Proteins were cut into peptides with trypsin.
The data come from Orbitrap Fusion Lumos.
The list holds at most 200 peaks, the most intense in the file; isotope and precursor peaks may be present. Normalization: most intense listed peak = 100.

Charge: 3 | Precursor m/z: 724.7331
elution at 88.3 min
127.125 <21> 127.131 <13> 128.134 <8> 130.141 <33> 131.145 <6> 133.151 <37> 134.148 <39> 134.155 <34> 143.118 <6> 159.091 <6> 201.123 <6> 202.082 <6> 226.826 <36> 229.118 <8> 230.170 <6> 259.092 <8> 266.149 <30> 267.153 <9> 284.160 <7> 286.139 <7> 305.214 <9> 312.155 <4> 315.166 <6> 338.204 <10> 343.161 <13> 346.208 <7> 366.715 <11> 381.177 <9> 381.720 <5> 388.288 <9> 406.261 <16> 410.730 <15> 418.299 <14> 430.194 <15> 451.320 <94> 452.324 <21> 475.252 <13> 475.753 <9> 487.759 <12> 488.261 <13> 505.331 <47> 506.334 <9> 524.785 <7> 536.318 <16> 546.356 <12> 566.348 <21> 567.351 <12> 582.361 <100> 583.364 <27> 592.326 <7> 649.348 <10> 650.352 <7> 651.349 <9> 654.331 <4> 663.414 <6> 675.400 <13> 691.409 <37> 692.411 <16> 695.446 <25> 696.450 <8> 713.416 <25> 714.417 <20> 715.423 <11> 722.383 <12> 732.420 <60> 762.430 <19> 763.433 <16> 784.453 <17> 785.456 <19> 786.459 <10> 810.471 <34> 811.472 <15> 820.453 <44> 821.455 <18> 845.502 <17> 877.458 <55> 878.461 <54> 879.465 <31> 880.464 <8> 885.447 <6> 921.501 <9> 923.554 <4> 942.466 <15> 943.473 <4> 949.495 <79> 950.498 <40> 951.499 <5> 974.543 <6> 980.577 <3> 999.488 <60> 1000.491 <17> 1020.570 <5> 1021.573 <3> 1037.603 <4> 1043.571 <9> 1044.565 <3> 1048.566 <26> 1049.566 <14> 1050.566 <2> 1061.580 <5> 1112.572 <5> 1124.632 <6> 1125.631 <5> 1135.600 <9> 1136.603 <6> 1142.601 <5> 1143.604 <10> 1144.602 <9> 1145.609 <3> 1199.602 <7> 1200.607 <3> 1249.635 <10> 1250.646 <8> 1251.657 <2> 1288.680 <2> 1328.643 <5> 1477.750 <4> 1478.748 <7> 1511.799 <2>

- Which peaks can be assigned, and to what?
  y2+ = 582.361, y1+ = 451.320, b5+ = 949.495, b2+ = 505.331, b4+ = 820.453, b5+ iso1 = 950.498, tag reporter = 134.148, b3+ = 691.409, tag reporter = 133.151, tag reporter = 134.155, y4+ = 810.471, tag reporter = 130.141, y2+ iso1 = 583.364, b6+ = 1048.566, y3+ = 695.446, tag reporter = 127.125, y1+ iso1 = 452.324, b4+ iso1 = 821.455, b3+ iso1 = 692.411, b1+ = 406.261, y4+ iso1 = 811.472, b6+ iso1 = 1049.566, tag reporter = 127.131, int GGLD = 343.161, b9+ = 1249.635, b7+ = 1135.600, a5+ = 921.501, b2+ iso1 = 506.334, whole tag = 305.214, y3+ iso1 = 696.450, tag reporter = 128.134, int EV = 229.118, int EE = 259.092, b9+ iso1 = 1250.646, b11+ iso1 = 1478.748, int GLD = 286.139, imm W = 159.091, int EV-CO = 201.123, a3+ = 663.414, b7+ iso1 = 1136.603, y8+ = 1124.632, int SGGL = 315.166, tag reporter = 131.145, int SGG = 202.082, y8+ iso1 = 1125.631, b5+ iso2 = 951.499, y7-NH3+ = 1020.570, y5+ = 923.554, y7+ = 1037.603, b11+ = 1477.750, y7-NH3+ iso1 = 1021.573, y6+ = 980.577, b6+ iso2 = 1050.566, b9+ iso2 = 1251.657

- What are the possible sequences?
  [TMTpro]-TVWEEVSGGLDIMK[TMTpro] 0.99
Looks chimeric with: [TMTpro]-IQEGIESLGGYADIFTR (3+, m/z 725.05): y4+ = 536.318, b2+ = 546.356, y5+ = 651.349, b3+ = 675.400, y6+ = 722.383, b4+ = 732.420, b5+ = 845.502, y7+ = 885.447, y8+ = 942.466, b6+ = 974.543, y9+ = 999.488, b7+ = 1061.580, y10+ = 1112.572, y11+ = 1199.602, y12+ = 1328.643